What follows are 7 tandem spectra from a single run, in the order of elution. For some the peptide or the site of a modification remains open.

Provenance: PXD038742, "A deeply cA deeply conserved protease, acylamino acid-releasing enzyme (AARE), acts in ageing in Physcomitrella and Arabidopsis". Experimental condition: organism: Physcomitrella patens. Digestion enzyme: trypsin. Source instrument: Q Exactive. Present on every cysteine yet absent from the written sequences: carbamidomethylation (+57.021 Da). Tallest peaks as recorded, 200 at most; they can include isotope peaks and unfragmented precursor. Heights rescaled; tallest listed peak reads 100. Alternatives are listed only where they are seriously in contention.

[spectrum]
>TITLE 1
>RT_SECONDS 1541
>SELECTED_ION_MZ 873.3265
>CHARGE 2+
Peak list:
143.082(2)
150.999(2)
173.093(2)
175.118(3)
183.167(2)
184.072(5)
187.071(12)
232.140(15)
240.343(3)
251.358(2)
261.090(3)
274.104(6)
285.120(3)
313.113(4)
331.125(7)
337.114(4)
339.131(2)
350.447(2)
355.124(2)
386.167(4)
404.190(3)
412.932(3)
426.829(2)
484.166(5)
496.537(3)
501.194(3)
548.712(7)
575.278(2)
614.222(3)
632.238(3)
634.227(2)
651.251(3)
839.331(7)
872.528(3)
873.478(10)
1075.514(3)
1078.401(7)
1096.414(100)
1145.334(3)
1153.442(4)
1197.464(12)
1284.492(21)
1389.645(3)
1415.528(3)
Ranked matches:
1) GSGEMSTPCSTCSGDGR - secure
Mods: only the fixed ones; Formula: C63H104N22O30S3; Error: -3.8 ppm; Backbone bonds with an ion: 9 of 16; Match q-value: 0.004
Peak assignments: 1096.414 (y10), 1284.492 (y12), 232.140 (y2), 187.071 (internal GE), 1197.464 (y11), 548.712 (y10^2+), 331.125 (b4), 839.331 (y8), 1078.401 (y10-H2O), 274.104 (internal SGE), 184.072 (b3-H2O), 313.113 (b4-H2O), 651.251 (y6), 1415.528 (y13), 261.090 (internal EM), 404.190 (y4), 632.238 (b7-H2O), 175.118 (y1), 634.227 (y6-NH3)

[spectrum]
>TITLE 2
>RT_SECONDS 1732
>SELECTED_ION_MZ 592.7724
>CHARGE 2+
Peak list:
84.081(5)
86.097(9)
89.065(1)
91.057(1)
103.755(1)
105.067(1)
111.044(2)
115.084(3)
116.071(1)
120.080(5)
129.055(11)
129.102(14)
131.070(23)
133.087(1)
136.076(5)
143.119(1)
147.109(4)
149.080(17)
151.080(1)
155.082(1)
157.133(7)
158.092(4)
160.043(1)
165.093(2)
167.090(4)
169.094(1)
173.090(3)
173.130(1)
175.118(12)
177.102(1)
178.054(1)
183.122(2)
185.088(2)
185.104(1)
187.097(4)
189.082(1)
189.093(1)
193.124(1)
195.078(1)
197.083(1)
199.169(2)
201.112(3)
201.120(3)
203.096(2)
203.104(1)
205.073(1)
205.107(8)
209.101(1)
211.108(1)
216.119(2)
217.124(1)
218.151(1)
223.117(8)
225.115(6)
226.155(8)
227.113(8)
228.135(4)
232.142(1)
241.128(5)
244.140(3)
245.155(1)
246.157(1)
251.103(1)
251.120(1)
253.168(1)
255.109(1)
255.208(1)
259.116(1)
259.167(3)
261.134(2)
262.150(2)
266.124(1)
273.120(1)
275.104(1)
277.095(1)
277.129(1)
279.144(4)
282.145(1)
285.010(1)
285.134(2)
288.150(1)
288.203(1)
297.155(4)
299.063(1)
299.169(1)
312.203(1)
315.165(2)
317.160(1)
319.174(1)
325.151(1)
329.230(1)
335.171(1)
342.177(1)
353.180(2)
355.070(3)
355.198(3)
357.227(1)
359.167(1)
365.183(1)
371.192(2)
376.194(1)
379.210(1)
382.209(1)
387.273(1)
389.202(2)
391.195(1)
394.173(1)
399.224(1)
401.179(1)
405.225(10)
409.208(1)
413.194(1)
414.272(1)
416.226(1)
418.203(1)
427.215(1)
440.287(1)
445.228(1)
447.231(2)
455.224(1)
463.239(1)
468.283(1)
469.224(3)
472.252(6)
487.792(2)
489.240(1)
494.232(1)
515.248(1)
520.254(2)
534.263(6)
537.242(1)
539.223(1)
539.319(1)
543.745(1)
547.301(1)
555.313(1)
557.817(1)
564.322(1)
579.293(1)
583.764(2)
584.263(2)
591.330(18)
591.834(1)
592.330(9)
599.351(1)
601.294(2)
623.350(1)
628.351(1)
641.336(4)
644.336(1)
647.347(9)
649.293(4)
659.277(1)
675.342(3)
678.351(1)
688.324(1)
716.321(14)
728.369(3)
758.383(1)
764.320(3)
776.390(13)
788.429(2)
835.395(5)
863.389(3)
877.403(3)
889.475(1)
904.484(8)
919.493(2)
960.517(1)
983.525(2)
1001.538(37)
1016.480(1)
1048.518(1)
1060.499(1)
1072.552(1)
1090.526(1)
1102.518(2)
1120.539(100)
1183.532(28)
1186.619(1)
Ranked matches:
1) SRIDEDFM[Oxidation]R - probable
Mods: oxidation on M8; Formula: C48H77N15O18S; Error: +0.9 ppm; Backbone bonds with an ion: 7 of 8; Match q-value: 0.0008
Peak assignments: 716.321 (b6), 175.118 (y1), 405.225 (y3-CH4SO), 86.097 (immonium L/I), 227.113 (b2-NH3), 472.252 (b4), 835.395 (a7), 120.080 (immonium F), 649.293 (y5-CH4SO), 158.092 (y1-NH3), 877.403 (y7-CH4SO), 863.389 (b7), 469.224 (y3), 244.140 (b2), 764.320 (y6-CH4SO), 601.294 (b5), 584.263 (p-NH3^2+), 583.764 (p-H2O^2+), 520.254 (y4-CH4SO), 688.324 (a6), 455.224 (b4-NH3), 357.227 (b3), 329.230 (a3)
Probable second peptide in the scan: AIPKELSAGSGR [z=2] - 232.142 (y2), 319.174 (y3), 376.194 (y4), 447.231 (y5), 534.263 (y6), 539.319 (b5), 647.347 (y7), 776.390 (y8), 904.484 (y9), 1001.538 (y10)

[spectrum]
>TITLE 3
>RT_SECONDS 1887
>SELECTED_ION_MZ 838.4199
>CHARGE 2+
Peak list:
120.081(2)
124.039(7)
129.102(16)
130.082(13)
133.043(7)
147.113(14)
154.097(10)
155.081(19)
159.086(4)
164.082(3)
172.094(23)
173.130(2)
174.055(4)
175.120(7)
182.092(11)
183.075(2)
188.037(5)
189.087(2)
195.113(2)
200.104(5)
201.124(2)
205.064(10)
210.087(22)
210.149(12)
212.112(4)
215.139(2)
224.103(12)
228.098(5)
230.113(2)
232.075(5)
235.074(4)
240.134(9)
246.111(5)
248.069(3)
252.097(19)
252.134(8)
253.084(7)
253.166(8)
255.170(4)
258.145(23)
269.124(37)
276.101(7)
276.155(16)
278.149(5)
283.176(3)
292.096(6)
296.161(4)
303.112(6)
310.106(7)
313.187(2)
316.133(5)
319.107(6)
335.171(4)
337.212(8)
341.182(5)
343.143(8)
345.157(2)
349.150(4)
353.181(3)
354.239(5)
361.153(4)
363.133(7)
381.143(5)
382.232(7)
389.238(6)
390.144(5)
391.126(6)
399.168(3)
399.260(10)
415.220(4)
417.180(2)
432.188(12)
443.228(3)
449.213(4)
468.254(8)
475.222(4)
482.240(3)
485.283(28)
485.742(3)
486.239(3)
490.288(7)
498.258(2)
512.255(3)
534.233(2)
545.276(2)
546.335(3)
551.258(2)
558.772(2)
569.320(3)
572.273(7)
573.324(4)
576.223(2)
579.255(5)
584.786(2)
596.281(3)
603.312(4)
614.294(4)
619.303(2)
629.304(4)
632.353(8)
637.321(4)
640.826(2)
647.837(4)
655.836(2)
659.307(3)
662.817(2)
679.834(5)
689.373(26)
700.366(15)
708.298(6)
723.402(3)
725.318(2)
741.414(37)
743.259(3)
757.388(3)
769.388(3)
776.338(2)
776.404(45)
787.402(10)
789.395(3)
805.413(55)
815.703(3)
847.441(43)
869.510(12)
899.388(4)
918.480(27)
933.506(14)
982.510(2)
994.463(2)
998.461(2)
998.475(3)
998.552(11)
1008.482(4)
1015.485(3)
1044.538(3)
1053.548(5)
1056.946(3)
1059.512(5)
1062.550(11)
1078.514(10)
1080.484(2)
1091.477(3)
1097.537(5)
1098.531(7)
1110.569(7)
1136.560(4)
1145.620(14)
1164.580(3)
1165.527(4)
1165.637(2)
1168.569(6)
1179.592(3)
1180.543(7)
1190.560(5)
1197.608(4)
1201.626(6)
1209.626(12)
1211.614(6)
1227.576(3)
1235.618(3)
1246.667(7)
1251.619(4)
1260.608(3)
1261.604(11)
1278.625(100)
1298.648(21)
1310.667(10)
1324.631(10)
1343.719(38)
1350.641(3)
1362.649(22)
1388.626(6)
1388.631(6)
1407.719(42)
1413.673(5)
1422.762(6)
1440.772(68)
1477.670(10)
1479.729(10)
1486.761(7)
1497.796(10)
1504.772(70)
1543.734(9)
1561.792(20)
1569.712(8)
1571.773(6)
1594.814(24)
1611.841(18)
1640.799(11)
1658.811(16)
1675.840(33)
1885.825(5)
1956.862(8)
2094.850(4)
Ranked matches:
1) NGPPTFEKPAM[Oxidation]TIEK - secure
Mods: oxidation on M11; Formula: C74H118N18O24S; Error: -2.1 ppm; Backbone bonds with an ion: 13 of 14; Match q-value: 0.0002
Peak assignments: 1504.772 (y13), 1440.772 (y13-CH4SO), 805.413 (y7), 1407.719 (y12), 1343.719 (y12-CH4SO), 741.414 (y7-CH4SO), 269.124 (b3), 1675.840 (p), 258.145 (y2-H2O), 1561.792 (y14), 252.097 (b3-NH3), 276.155 (y2), 129.102 (y1-H2O), 700.366 (internal PPTFEK), 933.506 (y8), 147.113 (y1), 1145.620 (y10-CH4SO), 869.510 (y8-CH4SO), 1209.626 (y10), 998.552 (y9-CH4SO), 1062.550 (y9), 1310.667 (y11), 1497.796 (y14-CH4SO), 787.402 (y7-H2O), 252.134 (internal GPP), 490.288 (y4), 1486.761 (y13-H2O), 572.273 (internal PPTFE), 1246.667 (y11-CH4SO), 389.238 (y3), 316.133 (internal PAM[Oxidation]), 278.149 (internal PPT-H2O), 475.222 (internal PTFE), 296.161 (internal PPT), 614.294 (b6), 573.324 (y5-CH4SO), 637.321 (y5), 449.213 (b5-H2O), 349.150 (b4-NH3), 603.312 (internal PTFEK), 443.228 (internal PPTF), 659.307 (internal PAM[Oxidation]TIE), 1044.538 (y9-H2O), 596.281 (b6-H2O), 353.181 (internal GPPT), 725.318 (b7-H2O), 655.836 (y11^2+), 417.180 (internal PAM[Oxidation]T), 120.081 (immonium F)

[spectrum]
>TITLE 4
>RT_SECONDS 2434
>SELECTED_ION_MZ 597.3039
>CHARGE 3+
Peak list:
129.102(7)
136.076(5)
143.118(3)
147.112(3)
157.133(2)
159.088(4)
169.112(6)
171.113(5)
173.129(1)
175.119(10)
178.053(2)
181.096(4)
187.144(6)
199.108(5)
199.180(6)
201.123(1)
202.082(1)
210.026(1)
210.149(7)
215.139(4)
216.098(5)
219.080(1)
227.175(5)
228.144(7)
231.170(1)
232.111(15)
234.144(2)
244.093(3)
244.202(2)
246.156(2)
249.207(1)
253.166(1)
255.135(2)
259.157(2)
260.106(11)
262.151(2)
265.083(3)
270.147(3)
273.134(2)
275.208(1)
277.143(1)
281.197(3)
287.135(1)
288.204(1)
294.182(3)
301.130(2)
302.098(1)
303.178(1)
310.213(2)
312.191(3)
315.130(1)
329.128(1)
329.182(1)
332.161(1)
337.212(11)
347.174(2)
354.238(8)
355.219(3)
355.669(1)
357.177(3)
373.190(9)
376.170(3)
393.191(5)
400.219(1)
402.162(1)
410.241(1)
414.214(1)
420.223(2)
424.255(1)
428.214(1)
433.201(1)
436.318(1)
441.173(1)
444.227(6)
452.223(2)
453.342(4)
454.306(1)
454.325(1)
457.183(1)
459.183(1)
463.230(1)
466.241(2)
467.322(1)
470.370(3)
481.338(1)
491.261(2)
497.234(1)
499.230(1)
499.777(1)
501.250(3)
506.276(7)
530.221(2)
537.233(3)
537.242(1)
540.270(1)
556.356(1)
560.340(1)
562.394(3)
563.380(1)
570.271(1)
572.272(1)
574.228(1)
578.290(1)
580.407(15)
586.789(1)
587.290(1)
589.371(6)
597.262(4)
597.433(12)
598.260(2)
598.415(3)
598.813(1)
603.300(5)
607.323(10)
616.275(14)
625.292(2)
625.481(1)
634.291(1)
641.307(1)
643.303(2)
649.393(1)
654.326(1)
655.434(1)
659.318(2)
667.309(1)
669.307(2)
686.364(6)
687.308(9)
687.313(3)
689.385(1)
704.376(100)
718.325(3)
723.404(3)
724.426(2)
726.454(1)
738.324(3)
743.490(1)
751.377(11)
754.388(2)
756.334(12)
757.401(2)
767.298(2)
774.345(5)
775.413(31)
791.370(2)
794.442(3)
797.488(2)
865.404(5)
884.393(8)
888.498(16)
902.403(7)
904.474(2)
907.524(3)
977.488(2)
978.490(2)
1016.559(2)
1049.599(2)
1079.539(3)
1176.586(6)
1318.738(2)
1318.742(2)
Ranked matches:
1) CVLAGDASQLAPTIMSR - secure
Mods: only the fixed ones; Formula: C74H128N22O25S2; Error: +2.0 ppm; Backbone bonds with an ion: 15 of 16; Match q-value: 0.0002
Peak assignments: 704.376 (y6), 775.413 (y7), 888.498 (y8), 232.111 (a2), 616.275 (b6), 756.334 (b8-H2O), 260.106 (b2), 607.323 (y5), 175.119 (y1), 373.190 (b3), 884.393 (b9-H2O), 902.403 (b9), 506.276 (y4), 444.227 (b4), 187.144 (internal TI-CO), 686.364 (y6-H2O), 774.345 (b8), 199.108 (internal PT), 216.098 (internal SQ), 393.191 (y3), 171.113 (internal PT-CO), 181.096 (internal PT-H2O), 215.139 (internal TI), 687.313 (b7), 244.093 (internal AGD), 270.147 (internal APT), 312.191 (internal PTI), 501.250 (b5), 357.177 (internal LAGD), 294.182 (internal PTI-H2O), 757.401 (y7-H2O), 1016.559 (y9), 669.307 (b7-H2O), 262.151 (y2), 659.318 (a7), 332.161 (internal IMS), 315.130 (internal AGDA), 329.182 (internal SQL), 400.219 (internal ASQL), 499.777 (y9-H2O^2+), 287.135 (internal ASQ), 410.241 (internal QLAP), 402.162 (internal DASQ), 219.080 (internal MS)

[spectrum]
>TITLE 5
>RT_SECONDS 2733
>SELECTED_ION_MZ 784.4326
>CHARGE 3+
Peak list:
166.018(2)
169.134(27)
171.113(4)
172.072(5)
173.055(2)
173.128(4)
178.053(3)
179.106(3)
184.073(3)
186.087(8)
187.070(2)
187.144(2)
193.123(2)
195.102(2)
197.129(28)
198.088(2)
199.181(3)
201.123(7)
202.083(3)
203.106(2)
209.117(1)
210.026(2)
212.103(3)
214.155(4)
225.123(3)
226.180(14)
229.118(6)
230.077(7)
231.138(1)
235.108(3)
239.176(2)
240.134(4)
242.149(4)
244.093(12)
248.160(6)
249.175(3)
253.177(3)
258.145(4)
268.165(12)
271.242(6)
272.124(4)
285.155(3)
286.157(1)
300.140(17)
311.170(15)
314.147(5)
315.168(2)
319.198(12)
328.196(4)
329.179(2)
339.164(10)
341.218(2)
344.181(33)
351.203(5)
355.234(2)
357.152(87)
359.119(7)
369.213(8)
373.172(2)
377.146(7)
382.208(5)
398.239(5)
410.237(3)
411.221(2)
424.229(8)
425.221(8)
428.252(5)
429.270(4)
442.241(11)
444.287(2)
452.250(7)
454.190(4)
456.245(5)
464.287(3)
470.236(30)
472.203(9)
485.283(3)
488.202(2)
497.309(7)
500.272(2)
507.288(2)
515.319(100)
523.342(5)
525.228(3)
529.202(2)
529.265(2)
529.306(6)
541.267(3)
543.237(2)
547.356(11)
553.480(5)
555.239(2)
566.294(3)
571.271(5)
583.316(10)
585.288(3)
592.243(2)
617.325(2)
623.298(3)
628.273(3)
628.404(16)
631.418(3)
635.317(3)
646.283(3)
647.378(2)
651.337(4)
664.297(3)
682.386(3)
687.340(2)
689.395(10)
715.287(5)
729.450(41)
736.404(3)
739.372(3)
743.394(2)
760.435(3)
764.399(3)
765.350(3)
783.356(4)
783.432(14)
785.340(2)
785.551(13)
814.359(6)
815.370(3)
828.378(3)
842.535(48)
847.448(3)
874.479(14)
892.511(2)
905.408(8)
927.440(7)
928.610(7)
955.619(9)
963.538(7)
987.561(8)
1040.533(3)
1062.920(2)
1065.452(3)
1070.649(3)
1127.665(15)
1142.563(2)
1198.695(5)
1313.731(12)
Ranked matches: no reliable match

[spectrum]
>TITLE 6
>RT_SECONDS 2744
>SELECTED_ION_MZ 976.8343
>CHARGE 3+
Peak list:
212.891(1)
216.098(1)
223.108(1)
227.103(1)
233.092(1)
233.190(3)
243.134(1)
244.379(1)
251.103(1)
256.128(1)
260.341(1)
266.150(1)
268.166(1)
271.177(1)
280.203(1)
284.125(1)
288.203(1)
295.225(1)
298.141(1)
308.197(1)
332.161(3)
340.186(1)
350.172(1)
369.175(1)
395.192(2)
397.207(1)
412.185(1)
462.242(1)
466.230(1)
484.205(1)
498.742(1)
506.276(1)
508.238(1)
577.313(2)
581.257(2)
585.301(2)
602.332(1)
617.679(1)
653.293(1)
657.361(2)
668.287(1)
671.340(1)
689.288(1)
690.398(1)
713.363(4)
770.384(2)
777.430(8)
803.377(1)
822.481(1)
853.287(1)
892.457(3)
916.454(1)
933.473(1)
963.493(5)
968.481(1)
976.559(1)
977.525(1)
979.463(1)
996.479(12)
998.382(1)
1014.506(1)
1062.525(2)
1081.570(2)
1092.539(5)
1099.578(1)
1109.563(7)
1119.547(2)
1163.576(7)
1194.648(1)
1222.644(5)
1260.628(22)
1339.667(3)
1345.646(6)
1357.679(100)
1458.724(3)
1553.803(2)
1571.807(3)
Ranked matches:
1) YSVPPIGGYQGPELLPPAEADSIASMLR - secure
Mods: none; Formula: C132H206N32O41S; Error: +2.4 ppm; Backbone bonds with an ion: 18 of 27; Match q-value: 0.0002
Peak assignments: 1357.679 (y13), 1260.628 (y12), 777.430 (y7), 1163.576 (y11), 1345.646 (b13), 963.493 (y9), 1092.539 (y10), 1458.724 (b14), 892.457 (y8), 332.161 (b3-H2O), 1571.807 (b15), 1339.667 (y13-H2O), 1062.525 (b10), 1553.803 (b15-H2O), 577.313 (y5), 1119.547 (b11), 585.301 (internal PPIGGY), 657.361 (b6), 395.192 (internal PPAE), 581.257 (internal PPAEAD), 284.125 (internal GPE), 233.092 (b2-H2O), 227.103 (internal PE), 340.186 (internal PEL), 466.230 (internal PPAEA), 506.276 (y4), 308.197 (internal PPI), 251.103 (b2), 266.150 (internal PPA), 298.141 (internal PAE), 243.134 (internal EL), 223.108 (a2), 369.175 (internal PAEA), 690.398 (y6), 916.454 (b9-H2O), 397.207 (internal GPEL), 412.185 (internal QGPE), 350.172 (b3), 484.205 (internal PAEAD), 271.177 (y2-NH3), 288.203 (y2), 268.166 (internal PIG)

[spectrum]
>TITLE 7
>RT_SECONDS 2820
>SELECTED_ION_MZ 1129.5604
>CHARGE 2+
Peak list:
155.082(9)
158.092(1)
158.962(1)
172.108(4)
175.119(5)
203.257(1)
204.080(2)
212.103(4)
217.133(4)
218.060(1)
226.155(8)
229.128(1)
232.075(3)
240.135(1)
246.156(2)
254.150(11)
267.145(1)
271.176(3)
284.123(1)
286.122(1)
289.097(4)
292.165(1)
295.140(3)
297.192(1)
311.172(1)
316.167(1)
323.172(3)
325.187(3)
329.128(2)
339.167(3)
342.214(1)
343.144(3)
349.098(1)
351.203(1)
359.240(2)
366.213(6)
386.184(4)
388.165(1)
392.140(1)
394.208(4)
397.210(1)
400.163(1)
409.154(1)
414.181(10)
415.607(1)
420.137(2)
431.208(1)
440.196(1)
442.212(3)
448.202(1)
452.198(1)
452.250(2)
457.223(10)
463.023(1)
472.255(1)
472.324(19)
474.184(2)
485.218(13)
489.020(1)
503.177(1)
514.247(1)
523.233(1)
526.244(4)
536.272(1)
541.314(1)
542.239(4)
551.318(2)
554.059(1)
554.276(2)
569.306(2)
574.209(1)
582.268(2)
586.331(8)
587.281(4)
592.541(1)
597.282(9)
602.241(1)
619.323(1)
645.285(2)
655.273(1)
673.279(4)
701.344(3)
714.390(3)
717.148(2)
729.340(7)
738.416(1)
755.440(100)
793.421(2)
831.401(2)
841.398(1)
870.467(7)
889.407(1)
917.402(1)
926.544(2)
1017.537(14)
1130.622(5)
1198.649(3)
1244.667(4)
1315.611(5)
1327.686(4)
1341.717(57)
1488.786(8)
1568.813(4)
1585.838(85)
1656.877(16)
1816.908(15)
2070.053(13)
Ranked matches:
1) GMPGVCAPFPNIFDPADLLAR - secure
Mods: only the fixed ones; Formula: C102H156N26O28S2; Error: +1.7 ppm; Backbone bonds with an ion: 16 of 20; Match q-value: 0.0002
Peak assignments: 755.440 (y7), 1585.838 (y14), 1341.717 (y12), 472.324 (y4), 1656.877 (y15), 1816.908 (y16), 1017.537 (y9), 2070.053 (y19), 485.218 (internal PGVCA), 254.150 (internal PGV), 414.181 (internal PGVC), 155.082 (internal PG), 1488.786 (y13), 870.467 (y8), 175.119 (y1), 212.103 (internal PN), 1568.813 (y14-NH3), 673.279 (b7), 1244.667 (y11), 587.281 (internal PNIFD), 442.212 (b5), 343.144 (b4), 325.187 (internal PNI), 232.075 (internal CA), 793.421 (y14^2+), 329.128 (internal CAP), 645.285 (a7), 204.080 (internal CA-CO), 569.306 (internal PFPNI), 246.156 (y2), 582.268 (internal PGVCAP), 359.240 (y3), 284.123 (internal DPA), 917.402 (b9), 602.241 (b6), 889.407 (a9), 738.416 (y7-NH3), 342.214 (y3-NH3), 472.255 (internal FPNI), 397.210 (internal PADL), 286.122 (b3), 655.273 (b7-H2O), 316.167 (internal APF), 388.165 (internal GVCA), 158.092 (y1-NH3), 229.128 (y2-NH3)